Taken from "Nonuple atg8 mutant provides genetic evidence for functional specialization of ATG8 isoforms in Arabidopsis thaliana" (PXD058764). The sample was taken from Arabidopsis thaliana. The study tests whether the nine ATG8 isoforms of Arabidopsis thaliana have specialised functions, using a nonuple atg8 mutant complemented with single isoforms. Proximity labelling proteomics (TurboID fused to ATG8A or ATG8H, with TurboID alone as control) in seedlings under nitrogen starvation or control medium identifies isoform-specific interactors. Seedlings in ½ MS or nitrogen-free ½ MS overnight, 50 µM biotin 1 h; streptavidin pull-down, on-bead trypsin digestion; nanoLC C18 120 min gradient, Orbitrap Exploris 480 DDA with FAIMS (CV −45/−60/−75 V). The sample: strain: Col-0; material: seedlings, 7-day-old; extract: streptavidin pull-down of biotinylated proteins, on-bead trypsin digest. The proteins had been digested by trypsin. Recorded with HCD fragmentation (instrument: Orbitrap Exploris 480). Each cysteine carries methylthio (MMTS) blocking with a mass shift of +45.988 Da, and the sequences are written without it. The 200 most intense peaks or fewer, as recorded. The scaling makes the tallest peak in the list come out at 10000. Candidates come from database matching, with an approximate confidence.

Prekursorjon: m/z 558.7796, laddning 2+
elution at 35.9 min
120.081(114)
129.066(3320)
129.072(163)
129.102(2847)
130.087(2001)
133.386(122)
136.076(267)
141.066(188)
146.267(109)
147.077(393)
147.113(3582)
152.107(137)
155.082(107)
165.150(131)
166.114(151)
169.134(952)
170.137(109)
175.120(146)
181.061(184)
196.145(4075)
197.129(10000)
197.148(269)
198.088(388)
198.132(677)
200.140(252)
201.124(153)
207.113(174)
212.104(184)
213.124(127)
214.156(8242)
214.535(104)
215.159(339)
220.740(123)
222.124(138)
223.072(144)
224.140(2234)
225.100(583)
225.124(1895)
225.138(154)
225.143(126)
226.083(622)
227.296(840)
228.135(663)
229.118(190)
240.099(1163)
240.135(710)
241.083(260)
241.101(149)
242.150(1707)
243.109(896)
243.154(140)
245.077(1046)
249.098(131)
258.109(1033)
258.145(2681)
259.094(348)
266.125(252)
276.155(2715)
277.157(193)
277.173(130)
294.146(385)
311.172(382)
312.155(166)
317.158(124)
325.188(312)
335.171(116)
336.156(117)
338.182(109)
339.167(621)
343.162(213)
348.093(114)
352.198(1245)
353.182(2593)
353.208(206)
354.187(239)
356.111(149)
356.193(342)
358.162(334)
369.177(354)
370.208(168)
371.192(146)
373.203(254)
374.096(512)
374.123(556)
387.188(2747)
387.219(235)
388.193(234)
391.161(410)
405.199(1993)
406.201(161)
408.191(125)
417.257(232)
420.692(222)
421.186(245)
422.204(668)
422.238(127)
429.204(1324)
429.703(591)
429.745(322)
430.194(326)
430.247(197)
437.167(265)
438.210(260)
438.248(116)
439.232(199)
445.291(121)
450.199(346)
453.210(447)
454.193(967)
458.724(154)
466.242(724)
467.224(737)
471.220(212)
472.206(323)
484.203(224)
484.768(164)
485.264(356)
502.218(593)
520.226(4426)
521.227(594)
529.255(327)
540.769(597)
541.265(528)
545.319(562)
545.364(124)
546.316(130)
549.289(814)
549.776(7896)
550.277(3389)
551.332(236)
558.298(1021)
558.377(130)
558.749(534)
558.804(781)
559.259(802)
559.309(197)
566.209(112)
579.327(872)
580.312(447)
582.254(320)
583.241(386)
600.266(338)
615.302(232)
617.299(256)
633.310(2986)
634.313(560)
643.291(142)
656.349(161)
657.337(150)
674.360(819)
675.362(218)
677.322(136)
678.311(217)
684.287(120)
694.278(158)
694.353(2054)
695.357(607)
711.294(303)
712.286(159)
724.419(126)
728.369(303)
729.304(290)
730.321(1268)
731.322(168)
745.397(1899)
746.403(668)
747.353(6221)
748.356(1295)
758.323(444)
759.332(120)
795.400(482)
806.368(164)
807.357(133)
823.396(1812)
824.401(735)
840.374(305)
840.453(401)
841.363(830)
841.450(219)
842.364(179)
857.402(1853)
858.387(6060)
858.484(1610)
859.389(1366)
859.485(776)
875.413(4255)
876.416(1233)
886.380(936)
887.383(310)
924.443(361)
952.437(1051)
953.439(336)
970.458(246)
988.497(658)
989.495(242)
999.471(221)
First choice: QIQNLDEEK (confident, 99%)
PTMs: none
Cleavages seen: 8 of 8
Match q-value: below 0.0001
Precursor neutral mass: 1115.545 Da
Marked peaks:
- 214.156: a2
- 549.776: prec-H2O++
- 747.353: y6
- 858.387: y7-NH3
- 520.226: y4
- 875.413: y7
- 147.113: y1
- 550.277: prec-H2O++ isotope
- 633.310: y5
- 129.102: y1-H2O
- 387.188: y3-H2O
- 276.155: y2
- 258.145: y2-H2O
- 353.182: b3-NH3
- 224.140: b2-H2O
- 694.353: b6-H2O
- 130.087: y1-NH3
- 405.199: y3
- 225.124: b2-NH3
- 857.402: y7-H2O
- 823.396: b7-H2O
- 242.150: b2
- 859.389: y7-NH3 isotope
- 429.204: y7-H2O++
- 748.356: y6 isotope
- 730.321: y6-NH3
- 352.198: b3-H2O
- 876.416: y7 isotope
- 952.437: b8-H2O
- 245.077: int DE
- 243.109: int QN
- 579.327: b5-H2O
- 467.224: b4-NH3
- 824.401: b7-H2O isotope
- 466.242: b4-H2O
- 228.135: int NL
- 988.497: y8
- 695.357: b6-H2O isotope
- 521.227: y4 isotope
- 502.218: y4-H2O
- 429.703: y7-H2O++ isotope
- 634.313: y5 isotope
- 374.123: int DEE
- 580.312: b5-NH3
- 259.094: int EE
- 356.193: int IQN
- 215.159: a2 isotope
- 953.439: b8-H2O isotope
- 358.162: int LDE
- 472.206: int NLDE
- 241.083: int EE-H2O
- 438.210: y7++
- 200.140: int NL-CO
- 970.458: b8
- 989.495: y8 isotope
- 354.187: b3-NH3 isotope
- 388.193: y3-H2O isotope
- 615.302: y5-H2O
- 343.162: int NLD
- 471.220: int QNLD
- 277.157: y2 isotope
- 229.118: int LD
- 370.208: b3
- 731.322: y6-NH3 isotope
- 406.201: y3 isotope
- 201.124: int LD-CO
- 356.111: int DEE-H2O
- 243.154: b2 isotope
- 317.158: y5++